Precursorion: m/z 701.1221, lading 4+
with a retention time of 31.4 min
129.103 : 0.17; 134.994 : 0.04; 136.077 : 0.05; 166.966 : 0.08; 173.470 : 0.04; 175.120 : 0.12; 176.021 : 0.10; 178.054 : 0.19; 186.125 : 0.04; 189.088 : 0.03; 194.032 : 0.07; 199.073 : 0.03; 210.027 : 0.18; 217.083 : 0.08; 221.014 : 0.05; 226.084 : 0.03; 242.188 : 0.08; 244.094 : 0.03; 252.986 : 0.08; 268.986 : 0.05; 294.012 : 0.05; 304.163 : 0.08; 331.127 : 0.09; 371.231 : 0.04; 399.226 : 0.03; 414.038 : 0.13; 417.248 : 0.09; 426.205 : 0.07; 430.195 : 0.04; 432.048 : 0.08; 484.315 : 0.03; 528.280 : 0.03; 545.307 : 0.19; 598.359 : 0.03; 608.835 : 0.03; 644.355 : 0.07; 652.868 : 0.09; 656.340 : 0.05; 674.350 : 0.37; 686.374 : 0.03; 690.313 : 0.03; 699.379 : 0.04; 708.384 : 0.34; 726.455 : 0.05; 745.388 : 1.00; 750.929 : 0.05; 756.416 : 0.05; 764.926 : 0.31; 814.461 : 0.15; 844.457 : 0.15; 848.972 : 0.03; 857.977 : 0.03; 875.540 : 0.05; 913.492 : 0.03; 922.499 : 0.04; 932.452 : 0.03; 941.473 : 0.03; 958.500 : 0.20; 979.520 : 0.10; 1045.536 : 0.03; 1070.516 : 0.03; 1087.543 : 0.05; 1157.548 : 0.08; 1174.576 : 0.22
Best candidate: IKEINKPETYAQLVSENVAEQLER (confident, 98%)
Mods: none | Molecular formula: C122H201N33O42 | Calculated monoisotopic mass: 2800.4607 Da | Error: -0.5 ppm | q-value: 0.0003 | From protein: Small ribosomal subunit protein uS3 (rpsC, Q1Q151) | Position in protein: 103-126 | Residues whose order the peaks leave open: I1-K2, P7-Y10
Assigned peaks:
175.120,y1 +R
304.163,y2 +E
417.248,y3 +L
545.307,y4 +Q
674.350,y5 +E
745.388,y6 +A
844.457,y7 +V
958.500,y8 +N
1087.543,y9 +E
1174.576,y10 +S
242.188,b2 +IK
371.231,b3 +E
484.315,b4 +I
598.359,b5 +N
726.455,b6 +K
608.835,b10^2+
644.355,b11^2+ +A
708.384,b12^2+ +Q
764.926,b13^2+ +L
814.461,b14^2+ +V
857.977,b15^2+ +S
922.499,b16^2+ +E
979.520,b17^2+ +N
686.374,b18^3+ +V
528.280,y4-NH3
656.340,y5-H2O
941.473,y8-NH3
1070.516,y9-NH3
1157.548,y10-NH3
699.379,b12-H2O^2+
756.416,b13-NH3^2+
848.972,b15-H2O^2+
913.492,b16-H2O^2+
189.088,internal SE-CO
199.073,internal SE-H2O
217.083,internal SE
226.084,internal EN-H2O
244.094,internal EN
331.127,internal SEN
430.195,internal VSEN
690.313,internal PETYAQ
136.077,immonium Y

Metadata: Source species: Candidatus Kuenenia stuttgartensis. Sample conditions: run type: fraction series; strain: CSTR1; material: cell extract; extract: size exclusion fraction F3 (0.5 mL); fraction: F3. Protein digestion was performed with trypsin. For these measurements the instrument was Orbitrap Fusion and fragmentation was done by HCD.